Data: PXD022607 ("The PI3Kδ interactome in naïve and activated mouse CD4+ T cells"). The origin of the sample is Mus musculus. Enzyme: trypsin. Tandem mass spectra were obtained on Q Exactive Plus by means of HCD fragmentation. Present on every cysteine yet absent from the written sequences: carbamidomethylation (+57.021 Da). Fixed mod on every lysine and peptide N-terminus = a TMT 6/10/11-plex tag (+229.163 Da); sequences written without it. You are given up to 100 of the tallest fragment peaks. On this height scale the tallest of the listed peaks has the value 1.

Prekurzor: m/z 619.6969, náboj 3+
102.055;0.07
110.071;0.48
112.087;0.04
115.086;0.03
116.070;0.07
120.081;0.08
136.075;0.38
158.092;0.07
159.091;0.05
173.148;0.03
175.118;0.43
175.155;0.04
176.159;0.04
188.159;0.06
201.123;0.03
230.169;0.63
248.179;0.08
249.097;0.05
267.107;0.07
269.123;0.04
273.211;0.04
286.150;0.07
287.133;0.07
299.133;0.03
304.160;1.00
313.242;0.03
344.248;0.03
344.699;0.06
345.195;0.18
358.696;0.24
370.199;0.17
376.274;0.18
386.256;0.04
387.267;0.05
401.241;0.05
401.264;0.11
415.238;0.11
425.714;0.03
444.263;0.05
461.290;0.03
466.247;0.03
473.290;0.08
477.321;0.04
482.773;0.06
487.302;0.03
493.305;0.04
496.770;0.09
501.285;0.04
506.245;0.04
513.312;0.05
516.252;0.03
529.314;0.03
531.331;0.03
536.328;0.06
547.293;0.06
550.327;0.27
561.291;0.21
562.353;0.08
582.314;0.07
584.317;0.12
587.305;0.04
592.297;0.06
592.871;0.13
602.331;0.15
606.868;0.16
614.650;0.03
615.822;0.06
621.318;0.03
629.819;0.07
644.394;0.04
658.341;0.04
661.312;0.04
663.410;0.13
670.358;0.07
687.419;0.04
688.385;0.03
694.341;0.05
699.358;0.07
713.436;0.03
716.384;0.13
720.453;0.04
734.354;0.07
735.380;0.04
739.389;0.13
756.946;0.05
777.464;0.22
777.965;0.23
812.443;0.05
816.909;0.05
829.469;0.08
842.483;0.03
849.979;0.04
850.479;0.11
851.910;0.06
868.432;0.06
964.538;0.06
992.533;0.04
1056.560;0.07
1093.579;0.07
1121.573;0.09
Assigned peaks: 175.118 y1 +R, 304.160 y2 +E, 1056.560 y9, 756.946 y11^2 +VK, 345.195 b1 +D, 444.263 b2 +V, 401.264 b3^2 +K, 493.305 b5^2 +PS, 550.327 b6^2 +N, 606.868 b7^2 +I, 663.410 b8^2 +L, 777.464 b10^2 +LD, 158.092 y1-17, 286.150 y2-18, 287.133 y2-17, 299.133 internal-PSN, 102.055 imm. E, 112.087 imm. R-17, 230.169 intact tag, 777.965 b10^2 isotope
Top hit: DVKPSNILLDER - almost certain
Modifications: only the fixed ones | Formula: C76[13C]8H143N19[15N]2O25 | Precursor mass error: -4.5 ppm | Bond coverage: 9 of 11